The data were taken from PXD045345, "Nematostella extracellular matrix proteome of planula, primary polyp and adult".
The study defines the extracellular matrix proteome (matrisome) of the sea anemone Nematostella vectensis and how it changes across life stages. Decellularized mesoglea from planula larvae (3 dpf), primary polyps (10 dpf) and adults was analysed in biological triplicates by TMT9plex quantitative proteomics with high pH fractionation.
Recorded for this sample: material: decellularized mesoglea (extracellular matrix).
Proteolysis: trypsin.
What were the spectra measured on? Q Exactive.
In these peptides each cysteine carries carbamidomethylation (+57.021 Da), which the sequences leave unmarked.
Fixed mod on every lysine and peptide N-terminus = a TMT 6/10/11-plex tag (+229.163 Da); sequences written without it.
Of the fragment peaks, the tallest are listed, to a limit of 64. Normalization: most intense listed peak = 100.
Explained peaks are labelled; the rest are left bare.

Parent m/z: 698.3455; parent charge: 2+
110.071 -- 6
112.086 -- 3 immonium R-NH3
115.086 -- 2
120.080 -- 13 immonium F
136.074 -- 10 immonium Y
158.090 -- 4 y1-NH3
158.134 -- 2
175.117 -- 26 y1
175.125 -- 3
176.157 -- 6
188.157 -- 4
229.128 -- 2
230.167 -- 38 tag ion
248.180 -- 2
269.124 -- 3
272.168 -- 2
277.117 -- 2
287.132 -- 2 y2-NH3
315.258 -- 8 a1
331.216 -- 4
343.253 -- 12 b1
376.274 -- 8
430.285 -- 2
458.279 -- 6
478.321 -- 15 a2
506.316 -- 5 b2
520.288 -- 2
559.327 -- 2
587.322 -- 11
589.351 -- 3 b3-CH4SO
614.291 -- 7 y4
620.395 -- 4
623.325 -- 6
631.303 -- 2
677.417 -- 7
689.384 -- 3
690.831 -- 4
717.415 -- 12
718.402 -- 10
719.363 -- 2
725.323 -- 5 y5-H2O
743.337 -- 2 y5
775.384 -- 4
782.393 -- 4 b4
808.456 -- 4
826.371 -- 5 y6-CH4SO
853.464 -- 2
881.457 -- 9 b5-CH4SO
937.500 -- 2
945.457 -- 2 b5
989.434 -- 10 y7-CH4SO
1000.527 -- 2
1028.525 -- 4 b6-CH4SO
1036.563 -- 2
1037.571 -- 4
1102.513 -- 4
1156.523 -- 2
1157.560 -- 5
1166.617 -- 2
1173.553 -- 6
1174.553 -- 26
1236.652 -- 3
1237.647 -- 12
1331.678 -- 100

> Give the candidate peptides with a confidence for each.
1. LYM(ox)EYFER, near certain

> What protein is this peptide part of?
ZP domain-containing protein (NEMVEDRAFT_v1g212811, A7SIJ8), residues 592 to 599.